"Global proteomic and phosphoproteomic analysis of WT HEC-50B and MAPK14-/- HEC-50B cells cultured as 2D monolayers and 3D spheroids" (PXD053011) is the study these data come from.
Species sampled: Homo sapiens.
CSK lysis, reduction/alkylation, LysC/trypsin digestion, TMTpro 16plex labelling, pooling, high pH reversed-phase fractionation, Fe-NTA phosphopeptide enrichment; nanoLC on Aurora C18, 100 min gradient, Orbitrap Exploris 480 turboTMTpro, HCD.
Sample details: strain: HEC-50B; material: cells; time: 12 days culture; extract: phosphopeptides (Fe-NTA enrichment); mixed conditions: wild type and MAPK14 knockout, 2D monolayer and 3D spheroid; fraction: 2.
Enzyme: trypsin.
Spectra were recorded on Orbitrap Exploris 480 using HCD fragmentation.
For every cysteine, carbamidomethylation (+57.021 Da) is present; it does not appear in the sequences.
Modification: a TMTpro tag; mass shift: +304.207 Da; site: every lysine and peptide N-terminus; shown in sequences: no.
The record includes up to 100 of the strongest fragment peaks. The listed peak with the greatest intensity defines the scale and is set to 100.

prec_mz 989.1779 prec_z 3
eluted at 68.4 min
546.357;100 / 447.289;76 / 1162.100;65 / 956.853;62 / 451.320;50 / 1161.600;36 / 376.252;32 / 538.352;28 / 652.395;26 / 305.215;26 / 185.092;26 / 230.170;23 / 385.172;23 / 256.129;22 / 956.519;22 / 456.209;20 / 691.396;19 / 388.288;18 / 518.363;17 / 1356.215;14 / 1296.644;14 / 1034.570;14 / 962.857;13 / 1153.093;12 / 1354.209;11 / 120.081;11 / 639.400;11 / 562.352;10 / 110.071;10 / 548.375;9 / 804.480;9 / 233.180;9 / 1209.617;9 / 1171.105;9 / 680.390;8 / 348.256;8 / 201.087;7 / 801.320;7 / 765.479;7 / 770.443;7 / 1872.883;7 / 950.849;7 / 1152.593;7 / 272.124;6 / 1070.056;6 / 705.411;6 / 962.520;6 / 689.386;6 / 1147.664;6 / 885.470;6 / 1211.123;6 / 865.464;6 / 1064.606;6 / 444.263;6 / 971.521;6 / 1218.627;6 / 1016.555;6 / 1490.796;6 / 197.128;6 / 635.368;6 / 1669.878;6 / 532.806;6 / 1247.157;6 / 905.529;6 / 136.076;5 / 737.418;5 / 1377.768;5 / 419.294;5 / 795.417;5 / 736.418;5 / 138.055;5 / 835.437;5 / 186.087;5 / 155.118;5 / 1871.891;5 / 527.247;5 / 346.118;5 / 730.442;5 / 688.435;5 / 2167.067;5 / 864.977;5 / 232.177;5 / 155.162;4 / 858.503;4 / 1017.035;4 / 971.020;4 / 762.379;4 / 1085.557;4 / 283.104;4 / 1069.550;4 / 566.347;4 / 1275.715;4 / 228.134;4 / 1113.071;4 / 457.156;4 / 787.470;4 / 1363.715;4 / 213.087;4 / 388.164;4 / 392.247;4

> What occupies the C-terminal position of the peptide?
K = lysine.

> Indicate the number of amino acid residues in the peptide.
Peptide length = 22 residues.

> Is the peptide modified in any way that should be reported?
Yes, list phosphorylation on S8.

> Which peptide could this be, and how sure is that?
AAVPSGAS(ph)TGIYEALELRDNDK
Match confidence: highly likely

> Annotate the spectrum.
b3 = 546.36 | b2 = 447.29 | y19-H3PO4 2+ iso1 = 1162.10 | precursor-H3PO4 3+ iso1 = 956.85 | y1 = 451.32 | y19-H3PO4 2+ = 1161.60 | b1 = 376.25 | cleaved tag = 305.22 | precursor-H3PO4 3+ = 956.52 | a3 = 518.36 | b11 = 1296.64 | y3 = 680.39 | a1 = 348.26 | y17-H3PO4 2+ iso1 = 1070.06 | y9 2+ = 689.39 | y20-H3PO4 2+ = 1211.12 | y6 = 1064.61 | y14 2+ iso1 = 971.52 | y11 = 1669.88 | y6 2+ = 532.81 | imm. Y = 136.08 | y9 = 1377.77 | a2 = 419.29 | y4 = 795.42 | y11 2+ = 835.44 | b5 = 730.44 | b7 = 858.50 | y14 2+ = 971.02 | y17-H3PO4 2+ = 1069.55 | y2 = 566.35 | y18-H3PO4 2+ = 1113.07 | b6 = 787.47

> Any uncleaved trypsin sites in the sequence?
1, after R18.

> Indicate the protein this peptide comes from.
Alpha-enolase (ENO1, P06733), residues 33 to 54.